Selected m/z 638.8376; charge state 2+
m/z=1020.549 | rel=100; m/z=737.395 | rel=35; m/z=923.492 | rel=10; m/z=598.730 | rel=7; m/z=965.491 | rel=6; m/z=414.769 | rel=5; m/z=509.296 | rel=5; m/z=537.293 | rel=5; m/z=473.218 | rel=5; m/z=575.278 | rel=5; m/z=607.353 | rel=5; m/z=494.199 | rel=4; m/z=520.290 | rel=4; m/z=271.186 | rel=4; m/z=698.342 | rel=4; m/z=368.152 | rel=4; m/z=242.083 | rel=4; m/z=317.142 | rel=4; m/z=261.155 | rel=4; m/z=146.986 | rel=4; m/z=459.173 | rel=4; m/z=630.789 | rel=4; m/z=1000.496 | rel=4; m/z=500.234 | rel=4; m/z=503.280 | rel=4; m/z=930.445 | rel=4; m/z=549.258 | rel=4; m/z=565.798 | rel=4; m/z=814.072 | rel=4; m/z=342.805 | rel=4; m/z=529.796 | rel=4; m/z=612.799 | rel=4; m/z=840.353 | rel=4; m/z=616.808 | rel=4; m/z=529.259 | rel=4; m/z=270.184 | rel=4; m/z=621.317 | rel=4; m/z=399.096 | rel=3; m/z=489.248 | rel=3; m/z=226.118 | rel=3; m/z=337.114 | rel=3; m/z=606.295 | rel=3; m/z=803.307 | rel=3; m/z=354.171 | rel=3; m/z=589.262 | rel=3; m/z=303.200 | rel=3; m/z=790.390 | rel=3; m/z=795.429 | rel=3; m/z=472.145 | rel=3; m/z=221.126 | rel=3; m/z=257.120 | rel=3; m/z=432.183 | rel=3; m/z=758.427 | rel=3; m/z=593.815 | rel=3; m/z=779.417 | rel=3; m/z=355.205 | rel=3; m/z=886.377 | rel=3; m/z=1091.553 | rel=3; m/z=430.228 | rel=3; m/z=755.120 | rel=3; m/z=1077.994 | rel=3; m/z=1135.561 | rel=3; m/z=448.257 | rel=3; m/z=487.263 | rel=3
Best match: no reliable match

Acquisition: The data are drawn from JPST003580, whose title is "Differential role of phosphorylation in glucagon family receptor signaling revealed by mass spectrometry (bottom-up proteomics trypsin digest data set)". Sample from Homo sapiens. The sample: strain: FreeStyle 293-F; material: cells; treatment: glucagon (1-29); dose: 1 µM; time: 10 min. Proteins were proteolysed with trypsin.